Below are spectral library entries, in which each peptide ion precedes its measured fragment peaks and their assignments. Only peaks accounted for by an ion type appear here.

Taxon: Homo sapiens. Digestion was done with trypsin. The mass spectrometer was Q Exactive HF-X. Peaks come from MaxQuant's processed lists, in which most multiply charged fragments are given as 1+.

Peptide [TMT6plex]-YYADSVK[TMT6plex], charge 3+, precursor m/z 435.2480
136.076 / 10.8 [imm Y]
159.113 / 9.3 [SV-CO internal]
187.071 / 1.6 [AD internal]
187.108 / 1.2 [SV internal]
230.170 / 35.8 [cleaved tag]
359.249 / 2.4 [y1-NH3+]
365.238 / 10.4 [a1+]
376.275 / 100.0 [y1+]
393.233 / 36.3 [b1+]
475.344 / 13.4 [y2+]
528.303 / 8.1 [a2+]
556.297 / 41.1 [b2+]
562.376 / 9.4 [y3+]
599.338 / 4.7 [a3+]
627.334 / 18.9 [b3+]
677.402 / 3.0 [y4+]
742.361 / 14.5 [b4+]
801.398 / 1.2 [a5+]
811.383 / 2.4 [b5-H2O+]
829.394 / 1.4 [b5+]
How sure: secure